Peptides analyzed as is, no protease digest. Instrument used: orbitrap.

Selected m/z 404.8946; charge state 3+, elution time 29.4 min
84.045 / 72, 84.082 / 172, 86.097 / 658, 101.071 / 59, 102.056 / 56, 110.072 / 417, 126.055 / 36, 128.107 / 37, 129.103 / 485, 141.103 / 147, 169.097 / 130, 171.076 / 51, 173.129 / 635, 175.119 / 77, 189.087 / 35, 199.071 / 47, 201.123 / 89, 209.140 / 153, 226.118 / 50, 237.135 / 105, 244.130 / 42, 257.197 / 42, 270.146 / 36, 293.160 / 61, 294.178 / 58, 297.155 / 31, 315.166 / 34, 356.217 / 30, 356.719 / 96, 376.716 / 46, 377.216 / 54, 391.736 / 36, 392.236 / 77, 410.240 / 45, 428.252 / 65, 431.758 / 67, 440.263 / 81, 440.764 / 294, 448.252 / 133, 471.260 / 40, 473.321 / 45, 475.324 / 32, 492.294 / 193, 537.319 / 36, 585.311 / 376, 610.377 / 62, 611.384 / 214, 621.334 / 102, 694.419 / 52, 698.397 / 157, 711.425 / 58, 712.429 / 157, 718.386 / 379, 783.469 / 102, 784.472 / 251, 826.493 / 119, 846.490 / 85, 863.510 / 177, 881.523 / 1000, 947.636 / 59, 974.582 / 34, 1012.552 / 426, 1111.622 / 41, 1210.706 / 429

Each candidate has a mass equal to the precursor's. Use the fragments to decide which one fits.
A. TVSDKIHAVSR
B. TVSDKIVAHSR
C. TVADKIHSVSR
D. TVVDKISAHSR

Which one? C, TVADKIHSVSR.

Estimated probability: 0.99
What each peak is: imm. K-NH3 = 84.08, imm. L/I = 86.10, imm. H = 110.07, a2 = 173.13, y1 = 175.12, b2 = 201.12, y5++ = 293.16, internal ADK = 315.17, internal ADKI = 428.25, y4 = 448.25, y8++ = 471.26, y5 = 585.31, y6 = 698.40, y7 = 826.49, y9 = 1012.55, y10 = 1111.62